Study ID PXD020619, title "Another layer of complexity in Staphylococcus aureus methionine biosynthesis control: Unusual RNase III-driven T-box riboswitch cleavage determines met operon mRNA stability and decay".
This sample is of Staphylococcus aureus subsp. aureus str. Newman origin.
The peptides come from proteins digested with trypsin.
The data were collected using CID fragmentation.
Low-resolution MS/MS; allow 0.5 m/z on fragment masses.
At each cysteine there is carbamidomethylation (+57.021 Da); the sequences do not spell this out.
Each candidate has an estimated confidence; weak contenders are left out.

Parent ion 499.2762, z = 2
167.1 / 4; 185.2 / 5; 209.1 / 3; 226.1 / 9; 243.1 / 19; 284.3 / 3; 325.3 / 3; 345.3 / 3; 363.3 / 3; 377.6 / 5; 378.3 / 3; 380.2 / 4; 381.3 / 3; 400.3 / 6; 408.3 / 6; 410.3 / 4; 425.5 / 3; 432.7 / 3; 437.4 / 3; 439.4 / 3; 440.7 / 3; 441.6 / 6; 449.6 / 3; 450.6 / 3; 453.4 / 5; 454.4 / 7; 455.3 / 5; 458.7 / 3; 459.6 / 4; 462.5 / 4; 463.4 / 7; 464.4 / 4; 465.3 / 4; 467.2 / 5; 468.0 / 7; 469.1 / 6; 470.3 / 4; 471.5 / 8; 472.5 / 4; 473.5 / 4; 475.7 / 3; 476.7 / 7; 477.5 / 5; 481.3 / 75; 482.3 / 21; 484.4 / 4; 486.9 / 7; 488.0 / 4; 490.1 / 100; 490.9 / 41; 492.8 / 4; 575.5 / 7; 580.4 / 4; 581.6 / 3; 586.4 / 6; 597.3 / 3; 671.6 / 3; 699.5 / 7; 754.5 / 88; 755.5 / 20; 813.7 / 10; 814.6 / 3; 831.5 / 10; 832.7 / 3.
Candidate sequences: {"R[+10.0083]GFTNINR[+10.0083]": "40%"}
Explained peaks:
y1: 185.2
y7: 831.5
b5: 586.4
b6: 699.5
b7: 813.7
b4-H2O: 454.4
parent-H2O++: 490.1
y7 iso1: 832.7